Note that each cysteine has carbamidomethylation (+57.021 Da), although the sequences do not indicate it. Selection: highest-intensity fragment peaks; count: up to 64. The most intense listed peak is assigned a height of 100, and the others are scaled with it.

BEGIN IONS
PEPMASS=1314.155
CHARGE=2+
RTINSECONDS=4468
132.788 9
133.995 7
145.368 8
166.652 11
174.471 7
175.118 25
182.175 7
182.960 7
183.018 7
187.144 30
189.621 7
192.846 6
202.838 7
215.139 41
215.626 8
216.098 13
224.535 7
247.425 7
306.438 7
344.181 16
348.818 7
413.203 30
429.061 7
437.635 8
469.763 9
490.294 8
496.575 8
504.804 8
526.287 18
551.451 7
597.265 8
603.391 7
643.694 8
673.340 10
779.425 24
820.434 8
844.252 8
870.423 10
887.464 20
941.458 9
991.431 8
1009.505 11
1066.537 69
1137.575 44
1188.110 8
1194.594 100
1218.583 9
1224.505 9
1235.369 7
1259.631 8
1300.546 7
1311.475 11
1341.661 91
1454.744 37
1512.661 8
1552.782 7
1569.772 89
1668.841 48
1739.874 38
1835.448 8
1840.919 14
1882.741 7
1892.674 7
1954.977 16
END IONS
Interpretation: TIESLENTAVDLFGAGTETTSTTLR
Conf.: very high, 99%
Runners-up: none found
Modified residues: none
Monoisotopic mass: 2626.2974 Da
Share of listed intensity explained: 71%
From protein: Cytochrome P450 2C9 (CYP2C9, P11712)
Protein positions: 283-307
Neutral mass: 2626.295 Da
Order not fixed by the main ion series: T1-I2, S4-E6, T17-E18, T19-S21, T22-L24
Annotated peaks: 175.118 y1 | 187.144 a2 | 215.139 b2 | 216.098 int NT | 344.181 b3 | 413.203 b4-H2O | 490.294 y4 | 526.287 b5-H2O | 673.340 b6 | 779.425 y7 | 870.423 b8-H2O | 941.458 b9-H2O | 1009.505 y9 | 1066.537 y10 | 1137.575 y11 | 1194.594 y12 | 1341.661 y13 | 1454.744 y14 | 1569.772 y15 | 1668.841 y16 | 1739.874 y17 | 1840.919 y18 | 1954.977 y19

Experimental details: This sample is of Homo sapiens origin. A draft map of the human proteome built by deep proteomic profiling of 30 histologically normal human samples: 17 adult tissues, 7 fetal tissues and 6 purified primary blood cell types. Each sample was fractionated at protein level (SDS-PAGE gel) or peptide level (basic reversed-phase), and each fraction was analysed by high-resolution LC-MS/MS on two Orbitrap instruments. Conditions of this sample: clinical group: histologically normal; time: adult; material: liver; extract: basic reversed-phase peptide fractionation; method: basic reversed-phase fractionation, LTQ Orbitrap Velos; fraction: 24. Fragmentation method: HCD.